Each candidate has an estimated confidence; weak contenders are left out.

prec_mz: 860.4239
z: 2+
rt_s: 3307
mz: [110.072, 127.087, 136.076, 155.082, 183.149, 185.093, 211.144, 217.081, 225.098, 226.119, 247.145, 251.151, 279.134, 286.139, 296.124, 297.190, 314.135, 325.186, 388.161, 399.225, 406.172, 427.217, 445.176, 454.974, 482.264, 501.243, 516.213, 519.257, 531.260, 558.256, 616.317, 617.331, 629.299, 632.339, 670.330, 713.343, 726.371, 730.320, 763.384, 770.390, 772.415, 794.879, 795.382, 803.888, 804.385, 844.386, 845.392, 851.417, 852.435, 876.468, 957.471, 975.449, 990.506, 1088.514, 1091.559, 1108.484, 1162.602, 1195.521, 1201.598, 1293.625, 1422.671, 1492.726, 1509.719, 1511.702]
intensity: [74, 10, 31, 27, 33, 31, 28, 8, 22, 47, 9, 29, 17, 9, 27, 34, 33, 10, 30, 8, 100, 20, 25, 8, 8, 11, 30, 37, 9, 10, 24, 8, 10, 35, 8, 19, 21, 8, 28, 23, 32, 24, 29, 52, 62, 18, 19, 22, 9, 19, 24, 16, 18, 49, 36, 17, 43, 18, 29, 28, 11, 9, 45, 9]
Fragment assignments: 110.072 -> immonium H, 136.076 -> immonium Y, 183.149 -> a2, 185.093 -> int(PS), 211.144 -> b2, 217.081 -> int(SE), 225.098 -> int(HS), 251.151 -> int(LH), 296.124 -> int(PSE-H2O), 314.135 -> int(PSE), 388.161 -> y3-H2O, 399.225 -> a4, 406.172 -> y3, 427.217 -> b4, 445.176 -> int(PSEM), 501.243 -> y4-H2O, 516.213 -> int(PSEMA), 519.257 -> y4, 558.256 -> b5, 629.299 -> b6, 632.339 -> y5, 726.371 -> b13++, 763.384 -> y6, 794.879 -> y14-H2O++, 795.382 -> y14-NH3++, 803.888 -> y14++, 804.385 -> y14++ M+1, 844.386 -> b8, 845.392 -> b8 M+1, 851.417 -> precursor-H2O++, 876.468 -> y7, 957.471 -> b9, 990.506 -> y8, 1088.514 -> b10, 1091.559 -> y9, 1162.602 -> y10, 1201.598 -> b11, 1293.625 -> y11, 1422.671 -> y12, 1509.719 -> y13
Peptide call: IPSEMATNLMILHSY
ID confidence: 0.99
PTMs: none; Formula: C76H122N18O23S2; Organism: Homo sapiens; Observed mass: 1718.833 Da

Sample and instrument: Organism: Homo sapiens. Fragmentation mode: HCD.